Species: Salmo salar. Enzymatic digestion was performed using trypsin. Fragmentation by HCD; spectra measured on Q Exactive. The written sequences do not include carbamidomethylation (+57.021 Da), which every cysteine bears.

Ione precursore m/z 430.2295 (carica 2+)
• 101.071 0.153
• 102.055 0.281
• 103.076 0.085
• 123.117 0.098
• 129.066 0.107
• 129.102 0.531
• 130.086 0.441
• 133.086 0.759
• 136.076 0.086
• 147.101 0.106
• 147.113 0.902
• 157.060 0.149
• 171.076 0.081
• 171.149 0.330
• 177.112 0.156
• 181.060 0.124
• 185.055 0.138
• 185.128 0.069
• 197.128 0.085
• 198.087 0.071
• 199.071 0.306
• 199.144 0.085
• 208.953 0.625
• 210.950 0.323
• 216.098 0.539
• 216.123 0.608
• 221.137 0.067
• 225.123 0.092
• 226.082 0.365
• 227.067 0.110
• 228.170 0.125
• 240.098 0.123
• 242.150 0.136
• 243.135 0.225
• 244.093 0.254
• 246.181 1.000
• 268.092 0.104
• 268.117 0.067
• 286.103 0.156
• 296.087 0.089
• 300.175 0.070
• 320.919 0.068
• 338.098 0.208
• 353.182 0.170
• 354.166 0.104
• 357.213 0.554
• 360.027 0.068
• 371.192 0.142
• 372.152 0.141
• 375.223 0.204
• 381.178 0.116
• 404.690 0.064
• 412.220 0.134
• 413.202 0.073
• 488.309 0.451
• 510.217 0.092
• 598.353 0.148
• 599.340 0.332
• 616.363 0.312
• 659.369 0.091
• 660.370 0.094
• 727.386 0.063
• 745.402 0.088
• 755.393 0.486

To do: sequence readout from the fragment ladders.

The precursor ion (m/z 430.2295, charge 2+) has a neutral mass of 858.444 Da.

We read the y series from the C-terminus, starting from water plus a proton (19.018):
y1 147.113: +128.095 = K
y2 246.181: +99.068 = V
y3 375.223: +129.042 = E
y4 488.309: +113.086 = L/I
y5 616.363: +128.054 = Q
y6 745.402: +129.039 = E
Step from the last y ion to MH+: 114.05 = N

Start at 1.007 (a proton) and follow the b series from the N-terminus:
b2 244.093: +243.086 = possibly D + Q, or E + N, or G + W (order not shown)
b3 372.152: +128.059 = Q

The peptide comes out as NEQLEVK, calculated mass 858.445 Da. The ladders do not distinguish L from I.

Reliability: high
Identified fragments:
m/z 101.071: immonium Q
m/z 102.055: immonium E
m/z 129.102: y1-18
m/z 130.086: y1-17
m/z 147.113: y1
m/z 216.098: a2
m/z 225.123: internal LE-18
m/z 226.082: b2-18
m/z 227.067: b2-17
m/z 228.170: y2-18
m/z 242.150: internal QL
m/z 243.135: internal LE
m/z 244.093: b2
m/z 246.181: y2
m/z 300.175: y5-17^2
m/z 353.182: internal EQL-18
m/z 357.213: y3-18
m/z 371.192: internal EQL
m/z 372.152: b3
m/z 375.223: y3
m/z 488.309: y4
m/z 598.353: y5-18
m/z 599.340: y5-17
m/z 616.363: y5
m/z 745.402: y6